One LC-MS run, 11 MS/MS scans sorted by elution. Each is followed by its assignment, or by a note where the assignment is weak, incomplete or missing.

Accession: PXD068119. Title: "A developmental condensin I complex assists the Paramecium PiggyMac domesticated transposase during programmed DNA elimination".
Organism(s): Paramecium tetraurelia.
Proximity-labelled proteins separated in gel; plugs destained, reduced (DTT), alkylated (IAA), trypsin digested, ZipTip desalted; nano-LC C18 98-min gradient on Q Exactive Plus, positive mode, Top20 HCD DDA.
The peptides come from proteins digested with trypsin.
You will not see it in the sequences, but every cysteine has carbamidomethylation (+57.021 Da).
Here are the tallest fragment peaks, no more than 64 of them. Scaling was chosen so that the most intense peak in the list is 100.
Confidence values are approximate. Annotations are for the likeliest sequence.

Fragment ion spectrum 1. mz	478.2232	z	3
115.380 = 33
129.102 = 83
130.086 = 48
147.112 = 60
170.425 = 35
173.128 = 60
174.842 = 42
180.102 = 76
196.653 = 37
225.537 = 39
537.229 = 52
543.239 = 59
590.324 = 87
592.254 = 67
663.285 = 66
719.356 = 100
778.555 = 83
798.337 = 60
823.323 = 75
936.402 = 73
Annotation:
y1 +K 147.112
y6 592.254
y7 +A 663.285
y8 +C 823.323
y9 +I 936.402
y10^2 +H 537.229
y1-H2O 129.102
y1-NH3 130.086
Proposed sequence: LM[+15.9949]VHICAGESGDK
Conf.: 99%
Modified residues: oxidation on M2

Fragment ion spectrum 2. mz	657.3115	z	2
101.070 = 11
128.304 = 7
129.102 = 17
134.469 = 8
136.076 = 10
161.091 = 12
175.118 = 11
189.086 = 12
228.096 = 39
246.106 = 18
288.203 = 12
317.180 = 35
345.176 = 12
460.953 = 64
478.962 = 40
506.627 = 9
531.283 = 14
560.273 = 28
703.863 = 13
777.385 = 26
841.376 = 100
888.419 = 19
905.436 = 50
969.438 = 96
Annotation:
y1 +R 175.118
y2 +L 288.203
y4 +NE 531.283
y6 +YM[+15.9949] 841.376
y7 +Q 969.438
b2 +TS 189.086
b3 +G 246.106
b4 +V 345.176
y6-CH4SO 777.385
y7-CH4SO 905.436
b3-H2O 228.096
a2 161.091
a4 317.180
Q immonium 101.070
Y immonium 136.076
Proposed sequence: TSGVQYM[+15.9949]NELR
Conf.: 65%
Not ruled out: TSGVQYM[+15.9949]NEIR 30%

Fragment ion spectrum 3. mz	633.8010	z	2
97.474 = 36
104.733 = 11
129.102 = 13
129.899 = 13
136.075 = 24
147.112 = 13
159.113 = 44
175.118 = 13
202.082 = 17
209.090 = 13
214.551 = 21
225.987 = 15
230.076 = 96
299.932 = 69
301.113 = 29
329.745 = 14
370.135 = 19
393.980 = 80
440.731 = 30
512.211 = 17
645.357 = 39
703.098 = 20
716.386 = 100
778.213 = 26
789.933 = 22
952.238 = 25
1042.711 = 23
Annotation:
y1 +K 147.112
y6 645.357
y7 +A 716.386
b2 +ND 230.076
b3 +A 301.113
y1-H2O 129.102
b4-H2O 370.135
a2 202.082
Y immonium 136.075
Proposed sequence: NDASYAGVNDLK
Conf.: 90%
Modified residues: none

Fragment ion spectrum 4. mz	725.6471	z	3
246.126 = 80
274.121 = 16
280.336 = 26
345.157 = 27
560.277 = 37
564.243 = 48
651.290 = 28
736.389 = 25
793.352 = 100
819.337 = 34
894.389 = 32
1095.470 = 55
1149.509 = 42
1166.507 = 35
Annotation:
y4 564.243
y7 +GTA 793.352
y8 +T 894.389
y10 +NS 1095.470
y11 +A 1166.507
b2 +CI 274.121
b3 +A 345.157
a2 246.126
Proposed sequence: CIAYNAGCVANSTGTACQEK
Conf.: 90%
Modified residues: only the fixed ones

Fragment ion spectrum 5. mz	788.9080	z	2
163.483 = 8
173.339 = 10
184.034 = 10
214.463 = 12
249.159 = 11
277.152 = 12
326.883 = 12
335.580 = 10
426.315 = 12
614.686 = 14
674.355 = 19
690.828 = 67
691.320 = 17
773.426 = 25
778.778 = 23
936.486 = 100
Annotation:
y7 674.355
y8 +V 773.426
y9 +Y 936.486
Proposed sequence: ALDNQVYVASAQAAR
Conf.: 60%

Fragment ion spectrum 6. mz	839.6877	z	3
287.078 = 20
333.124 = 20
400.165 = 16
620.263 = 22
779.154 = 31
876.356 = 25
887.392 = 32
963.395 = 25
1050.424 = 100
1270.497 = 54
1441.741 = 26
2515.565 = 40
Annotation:
y7 876.356
y8 +S 963.395
y9 +S 1050.424
y11 +GY 1270.497
b3 +TAC 333.124
b8 887.392
Proposed sequence: TACVQQQALCSGYSSAM[+15.9949]TSCYK
Conf.: 90%
Modified residues: oxidation on M17

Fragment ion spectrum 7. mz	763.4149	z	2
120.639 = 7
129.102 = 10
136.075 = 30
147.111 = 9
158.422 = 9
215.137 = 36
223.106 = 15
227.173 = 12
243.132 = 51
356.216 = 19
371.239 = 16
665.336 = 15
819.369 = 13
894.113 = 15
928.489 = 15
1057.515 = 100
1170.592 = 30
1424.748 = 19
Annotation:
y3 +PVR 371.239
y8 928.489
y9 +E 1057.515
y10 +I 1170.592
b2 +EI 243.132
b3 +L 356.216
a2 215.137
IL internal 227.173
Proposed sequence: EILIEESNVQPVR
Conf.: 90%
Modified residues: none

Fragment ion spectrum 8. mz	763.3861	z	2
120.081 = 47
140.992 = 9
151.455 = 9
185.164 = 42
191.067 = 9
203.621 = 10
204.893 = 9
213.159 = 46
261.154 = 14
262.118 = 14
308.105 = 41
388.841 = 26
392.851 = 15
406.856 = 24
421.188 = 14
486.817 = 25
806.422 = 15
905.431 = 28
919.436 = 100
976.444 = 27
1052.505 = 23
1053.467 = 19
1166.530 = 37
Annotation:
y2 +NK 261.154
y8 905.431
y9 +F 1052.505
y10 +N 1166.530
b2 +VL 213.159
a2 185.164
F immonium 120.081
Proposed sequence: VLFNFSQSQVDNK
Conf.: 90%
Modified residues: none

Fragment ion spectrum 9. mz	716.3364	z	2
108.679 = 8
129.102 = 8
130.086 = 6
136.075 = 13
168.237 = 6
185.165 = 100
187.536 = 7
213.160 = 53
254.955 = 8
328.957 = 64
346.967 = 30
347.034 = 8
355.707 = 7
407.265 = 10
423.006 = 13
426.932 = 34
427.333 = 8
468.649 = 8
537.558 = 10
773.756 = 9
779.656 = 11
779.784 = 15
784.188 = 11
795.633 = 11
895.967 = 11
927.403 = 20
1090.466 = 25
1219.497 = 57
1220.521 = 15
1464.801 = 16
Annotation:
y3 +FLK 407.265
y7 927.403
y8 +Y 1090.466
y9 +E 1219.497
b2 +LV 213.160
y1-H2O 129.102
y1-NH3 130.086
a2 185.165
Y immonium 136.075
Proposed sequence: LVEYCCAEFLK
Conf.: 90%
Modified residues: only the fixed ones

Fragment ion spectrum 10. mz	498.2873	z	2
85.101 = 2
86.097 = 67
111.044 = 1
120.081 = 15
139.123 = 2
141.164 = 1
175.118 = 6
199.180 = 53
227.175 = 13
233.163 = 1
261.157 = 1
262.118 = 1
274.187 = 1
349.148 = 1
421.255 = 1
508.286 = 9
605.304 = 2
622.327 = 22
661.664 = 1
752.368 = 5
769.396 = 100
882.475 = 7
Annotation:
y1 +R 175.118
y2 +V 274.187
y3 +F 421.255
y4 +S 508.286
y5 +N 622.327
y6 +F 769.396
y7 +I 882.475
b2 +LI 227.175
y5-NH3 605.304
y6-NH3 752.368
a2 199.180
IF-CO internal 233.163
IF internal 261.157
FN internal 262.118
FNS internal 349.148
L/I immonium 86.097
F immonium 120.081
Proposed sequence: LIFNSFVR
Conf.: 99%
Modified residues: none

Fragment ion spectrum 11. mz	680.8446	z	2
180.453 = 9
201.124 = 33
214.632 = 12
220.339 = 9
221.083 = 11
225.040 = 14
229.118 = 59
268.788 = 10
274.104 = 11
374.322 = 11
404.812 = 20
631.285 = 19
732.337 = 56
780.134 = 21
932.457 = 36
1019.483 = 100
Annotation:
y5 631.285
y6 +T 732.337
y8 +SL 932.457
y9 +S 1019.483
b2 +DL 229.118
a2 201.124
Proposed sequence: DLLSSLTNNNNR
Conf.: 90%
Modified residues: none